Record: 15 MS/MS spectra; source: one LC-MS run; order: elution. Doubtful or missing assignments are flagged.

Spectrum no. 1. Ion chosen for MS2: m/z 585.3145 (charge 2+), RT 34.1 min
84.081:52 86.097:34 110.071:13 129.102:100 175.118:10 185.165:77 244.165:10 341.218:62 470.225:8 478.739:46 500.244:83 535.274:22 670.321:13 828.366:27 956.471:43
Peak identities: y1-H2O (129.102) | a2 (185.165) | y3 (341.218) | Imm-K-NH3 (84.081) | y8^2 (478.739) | y8 (956.471) | Imm-L/I (86.097) | y7 (828.366) | y9^2 (535.274) | y2 (244.165) | y8-NH3^2 (470.225)
Peptide: VIKDDEQPPK picked at isotope +1 - high
Organism: Pseudomonas putida

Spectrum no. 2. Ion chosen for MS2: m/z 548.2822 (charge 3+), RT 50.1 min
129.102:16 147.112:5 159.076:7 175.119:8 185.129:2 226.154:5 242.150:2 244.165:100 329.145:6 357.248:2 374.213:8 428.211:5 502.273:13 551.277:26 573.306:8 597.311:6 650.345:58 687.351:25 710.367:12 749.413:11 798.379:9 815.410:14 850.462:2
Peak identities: y6 (687.351) | y7 (815.410) | y4 (502.273) | y7-NH3 (798.379) | y5 (573.306) | y3 (374.213) | y1 (175.119) | internal AEQ (329.145) | b2 (185.129)
Peptide: LAEQGAGTVQNAQQAR picked at isotope +1 - high
Organism: Pseudomonas putida

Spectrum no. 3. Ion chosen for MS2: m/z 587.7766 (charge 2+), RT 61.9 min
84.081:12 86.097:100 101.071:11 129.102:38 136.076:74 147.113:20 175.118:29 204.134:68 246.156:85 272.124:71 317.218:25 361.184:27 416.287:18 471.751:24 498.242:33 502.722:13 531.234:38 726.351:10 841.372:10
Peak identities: Imm-L/I (86.097) | y2 (246.156) | Imm-Y (136.076) | y9^2 (531.234) | y4 (498.242) | y1 (175.118) | y3 (361.184) | y8^2 (502.722) | y7 (841.372) | y6 (726.351)
Peptide: LGYDEVHN[+0.9840]AR - very high
Organism: Pseudomonas putida

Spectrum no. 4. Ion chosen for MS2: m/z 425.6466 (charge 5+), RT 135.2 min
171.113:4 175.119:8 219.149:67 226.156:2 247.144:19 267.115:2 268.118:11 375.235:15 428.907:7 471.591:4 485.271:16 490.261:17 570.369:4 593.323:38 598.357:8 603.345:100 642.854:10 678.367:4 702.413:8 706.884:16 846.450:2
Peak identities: no ion series assigned
Peptide: unassigned

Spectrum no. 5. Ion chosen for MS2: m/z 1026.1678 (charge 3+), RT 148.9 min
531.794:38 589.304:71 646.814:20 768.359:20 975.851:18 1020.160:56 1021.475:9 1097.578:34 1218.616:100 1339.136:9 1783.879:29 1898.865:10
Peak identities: y9^2 (589.304) | precursor-NH3^3 (1020.160) | y8^2 (531.794) | b17 (1783.879) | y13^2 (768.359) | y10^2 (646.814) | b18 (1898.865)
Peptide: LMAIREANEAQIAEGADDDRFPVYPQR picked at isotope +1 - low

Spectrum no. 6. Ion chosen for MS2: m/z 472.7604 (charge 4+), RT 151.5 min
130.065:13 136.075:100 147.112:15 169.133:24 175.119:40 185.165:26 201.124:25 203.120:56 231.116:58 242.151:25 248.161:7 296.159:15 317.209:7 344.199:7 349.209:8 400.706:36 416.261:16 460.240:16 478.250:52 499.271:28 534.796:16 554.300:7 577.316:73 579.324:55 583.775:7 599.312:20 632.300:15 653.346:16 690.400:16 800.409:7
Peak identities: y5 (577.316) | y4-NH3^2 (231.116) | y4 (478.250) | b8^2 (499.271) | b10^2 (599.312) | y4-H2O (460.240) | y6 (690.400) | b9^2 (534.796) | y1 (147.112) | y3 (349.209) | y2 (248.161)
Peptide: KRPQWVMAAELVETTK picked at isotope +1 - very high
Organism: Pseudomonas putida

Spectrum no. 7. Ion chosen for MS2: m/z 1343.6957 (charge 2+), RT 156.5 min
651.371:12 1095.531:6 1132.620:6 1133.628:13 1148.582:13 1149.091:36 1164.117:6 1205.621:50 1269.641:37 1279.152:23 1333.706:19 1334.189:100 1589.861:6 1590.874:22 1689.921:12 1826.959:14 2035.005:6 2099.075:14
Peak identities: precursor-NH3^2 (1334.189) | b22^2 (1269.641) | b20^2+i (1149.091) | precursor-H2O^2 (1333.706) | y18 (2099.075) | y15 (1826.959) | y9+i (1133.628) | b20^2 (1148.582) | y5 (651.371) | y14 (1689.921) | y9 (1132.620)
Peptide: MQVNISGQHVEVTEPLRDYVLEK picked at isotope +2 - high
Organism: Pseudomonas putida

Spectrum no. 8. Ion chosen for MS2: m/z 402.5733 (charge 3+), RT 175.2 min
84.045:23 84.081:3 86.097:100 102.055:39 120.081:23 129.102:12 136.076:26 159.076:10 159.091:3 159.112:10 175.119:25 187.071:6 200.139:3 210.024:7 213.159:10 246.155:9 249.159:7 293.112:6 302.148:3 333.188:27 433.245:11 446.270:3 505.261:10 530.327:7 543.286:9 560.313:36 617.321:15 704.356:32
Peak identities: Imm-L/I (86.097) | y5 (560.313) | y3 (333.188) | y1 (175.119) | Imm-F (120.081) | b4 (433.245) | internal LV (213.159) | internal SA (159.076) | y2 (246.155) | y5-NH3 (543.286) | y4 (446.270)
Peptide: IATFLVNLSAR picked at isotope +1 - very high
Organism: Pseudomonas putida

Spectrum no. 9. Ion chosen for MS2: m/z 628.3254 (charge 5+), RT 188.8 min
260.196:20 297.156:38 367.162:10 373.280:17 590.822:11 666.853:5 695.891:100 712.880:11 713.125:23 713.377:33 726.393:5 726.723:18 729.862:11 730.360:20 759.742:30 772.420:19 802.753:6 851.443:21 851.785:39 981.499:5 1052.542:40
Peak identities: y12^2 (695.891) | y9 (1052.542) | y22^3+i (851.785) | internal PAQ (297.156) | y22^3 (851.443) | y2 (260.196) | y19^3+i (726.723) | y3 (373.280) | y10^2 (590.822) | b4-H2O (367.162) | y8 (981.499) | y19^3 (726.393)
Peptide: ESAPAQFEVNLHHVADPLKAC[+57.0215]DYAVLLK picked at isotope +2 - moderate; or ESAPAQFEVNLHHVADPIKAC[+57.0215]DYAVLLK picked at isotope +2 - very low
I/L variants: identical fragment masses.

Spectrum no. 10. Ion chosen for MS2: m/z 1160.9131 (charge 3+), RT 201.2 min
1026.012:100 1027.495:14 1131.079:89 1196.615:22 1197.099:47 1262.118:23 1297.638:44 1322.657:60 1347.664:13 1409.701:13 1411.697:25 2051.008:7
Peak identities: y20^2 (1026.012) | y22^2 (1131.079) | y13 (1322.657) | y25^2 (1297.638) | y24^2 (1262.118) | y23^2 (1196.615) | y14 (1409.701) | y20 (2051.008)
Peptide: VGSNTAQQVAMMPIPQAMTLSPHSGPMAALSQAR picked at isotope +2 - low

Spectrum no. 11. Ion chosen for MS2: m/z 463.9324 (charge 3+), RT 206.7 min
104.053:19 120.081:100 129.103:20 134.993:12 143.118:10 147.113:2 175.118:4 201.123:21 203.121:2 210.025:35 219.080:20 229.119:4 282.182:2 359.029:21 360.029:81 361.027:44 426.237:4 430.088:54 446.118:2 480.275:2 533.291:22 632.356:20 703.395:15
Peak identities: Imm-F (120.081) | y5 (533.291) | y6 (632.356) | y1-H2O (129.103) | y7 (703.395) | b5 (426.237) | y1 (147.113) | internal PLA (282.182)
Peptide: SGPLALFAVADTVK picked at isotope +1 - high
Organism: Pseudomonas putida

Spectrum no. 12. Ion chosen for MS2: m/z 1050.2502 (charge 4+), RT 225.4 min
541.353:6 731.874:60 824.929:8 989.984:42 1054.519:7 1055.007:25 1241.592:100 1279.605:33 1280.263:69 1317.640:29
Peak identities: y32^3 (1241.592) | y12^2 (731.874) | y17^2 (989.984) | y33^3 (1279.605) | y14^2 (824.929) | y18^2 (1054.519) | y4 (541.353)
Peptide: VFINPSVEELTHDMGQYQEGC[+57.0215]LSVPGFYENVDRPLR picked at isotope +2 - low; or VFIN[+0.9840]PSVEELTHDMGQYQEGC[+57.0215]LSVPGFYENVDRPLR picked at isotope +1 - very low
A deamidated peptide is hard to tell from a heavier isotope of the unmodified one.

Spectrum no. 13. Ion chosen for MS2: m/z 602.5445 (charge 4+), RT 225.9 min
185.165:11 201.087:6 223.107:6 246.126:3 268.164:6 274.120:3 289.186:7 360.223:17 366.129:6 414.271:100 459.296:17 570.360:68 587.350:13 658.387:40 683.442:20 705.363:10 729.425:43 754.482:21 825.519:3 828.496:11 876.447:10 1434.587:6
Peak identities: y4 (414.271) | y6 (570.360) | y8 (754.482) | y7 (683.442) | internal PGL (268.164) | b13 (1434.587) | internal SYD (366.129) | y9 (825.519)
Peptide: AGENTTFGQYSYDFAALGVPGLK picked at isotope +1 - high; or AGEN[+0.9840]TTFGQYSYDFAALGVPGLK - very low
A deamidated peptide is hard to tell from a heavier isotope of the unmodified one.
Organism: Pseudomonas putida

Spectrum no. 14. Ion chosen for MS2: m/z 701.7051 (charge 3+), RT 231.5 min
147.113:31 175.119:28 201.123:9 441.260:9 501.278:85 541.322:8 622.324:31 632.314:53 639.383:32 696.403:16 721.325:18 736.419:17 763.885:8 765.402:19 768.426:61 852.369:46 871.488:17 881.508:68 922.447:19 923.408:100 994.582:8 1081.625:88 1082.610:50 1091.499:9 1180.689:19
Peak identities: b8 (923.408) | y9 (1081.625) | y7 (881.508) | y6 (768.426) | b7 (852.369) | y5 (639.383) | y1 (147.113) | y10 (1180.689) | b16^2 (922.447) | b6 (721.325) | internal SL (201.123) | y7^2 (441.260) | b10-H2O (1091.499) | y9^2 (541.322) | y8 (994.582)
Peptide: KAMFQN[+0.9840]MAVSLIEHELIK - moderate; or KAMFQ[+0.9840]NMAVSLIEHELIK - very low
The site of the modification is ambiguous.
Organism: Pseudomonas putida

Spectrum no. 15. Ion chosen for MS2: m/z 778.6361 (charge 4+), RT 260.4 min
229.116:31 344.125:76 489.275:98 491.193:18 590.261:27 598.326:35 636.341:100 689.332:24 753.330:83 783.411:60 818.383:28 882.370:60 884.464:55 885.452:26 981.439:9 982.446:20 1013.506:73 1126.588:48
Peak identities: y5 (636.341) | y4 (489.275) | internal PMD (344.125) | y8 (1013.506) | y6 (783.411) | y7 (884.464) | y9 (1126.588) | internal VE (229.116) | internal PMDFV (590.261) | internal PMDFVV (689.332) | internal PMDF (491.193)
Peptide: VVLFNDDYTPMDFVVEVLETFFSLNR picked at isotope +2 - low

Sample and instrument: Sample: Pseudomonas putida KT2440. Conditions of this sample: strain: PaW85 (KT2440 isogenic); material: whole cells; genotype: truA deletion; medium: M9 glucose + casamino acids; time: mid-log phase. Proteolysis: trypsin. The instrument in this experiment was LTQ Orbitrap XL.